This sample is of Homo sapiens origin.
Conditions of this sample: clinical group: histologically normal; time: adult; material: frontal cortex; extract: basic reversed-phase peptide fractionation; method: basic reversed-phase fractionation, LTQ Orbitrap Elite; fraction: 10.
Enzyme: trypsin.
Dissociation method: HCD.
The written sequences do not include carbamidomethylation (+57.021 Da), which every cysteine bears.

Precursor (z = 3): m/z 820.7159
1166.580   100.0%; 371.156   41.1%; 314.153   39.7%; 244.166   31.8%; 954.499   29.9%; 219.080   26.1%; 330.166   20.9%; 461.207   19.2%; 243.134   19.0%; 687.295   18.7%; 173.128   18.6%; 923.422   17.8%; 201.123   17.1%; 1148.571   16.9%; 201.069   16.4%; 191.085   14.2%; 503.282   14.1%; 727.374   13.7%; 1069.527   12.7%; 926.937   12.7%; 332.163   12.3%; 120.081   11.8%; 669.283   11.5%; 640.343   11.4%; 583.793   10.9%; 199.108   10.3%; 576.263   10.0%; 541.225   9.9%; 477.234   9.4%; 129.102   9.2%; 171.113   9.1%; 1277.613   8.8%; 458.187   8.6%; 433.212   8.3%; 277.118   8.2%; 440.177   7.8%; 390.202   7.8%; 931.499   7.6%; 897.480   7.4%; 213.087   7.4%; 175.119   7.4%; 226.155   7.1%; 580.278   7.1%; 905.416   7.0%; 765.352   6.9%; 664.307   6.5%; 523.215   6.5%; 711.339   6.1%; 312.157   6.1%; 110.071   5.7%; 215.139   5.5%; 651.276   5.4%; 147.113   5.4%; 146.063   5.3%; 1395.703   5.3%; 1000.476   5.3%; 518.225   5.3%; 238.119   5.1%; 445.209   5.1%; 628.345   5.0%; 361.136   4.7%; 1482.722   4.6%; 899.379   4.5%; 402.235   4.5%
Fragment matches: 147.113 (y1), 244.166 (y2), 402.235 (y4), 503.282 (y5), 640.343 (y6), 727.374 (y7), 897.480 (y9), 954.499 (y10), 1069.527 (y11), 1166.580 (y12), 583.793 (y12^2), 1482.722 (y15), 926.937 (y19^2), 1000.476 (y20^2), 219.080 (b2), 332.163 (b3), 461.207 (b4), 129.102 (y1-H2O), 226.155 (y2-H2O), 1148.571 (y12-H2O), 1277.613 (y13-NH3), 201.069 (b2-H2O), 314.153 (b3-H2O), 191.085 (a2), 433.212 (a4), 171.113 (int. GL), 173.128 (int. SL-CO), 199.108 (int. PT), 201.123 (int. SL), 213.087 (int. PN[Deamidated]), 215.139 (int. LE-CO), 243.134 (int. LE), 277.118 (int. EF), 312.157 (int. SLE-H2O), 330.166 (int. SLE), 361.136 (int. TGDS), 371.156 (int. PTGD), 390.202 (int. LEF), 458.187 (int. PTGDS), 477.234 (int. SLEF), 110.071 (immonium H), 120.081 (immonium F)
Matches: {"MSLEFPTGDSTQPN[Deamidated]GGLSHTGTPK": 0.99}
Molecular formula: C104H162N28O39S | Monoisotopic mass: 2459.1275 Da | Mass error: -0.6 ppm | Backbone bonds with an ion: 15 of 23 | Neutral mass: 2459.126 Da | Stretches of unproven order: M1-S2, P6-D9, S10-Q12, G16-L17, G21-T22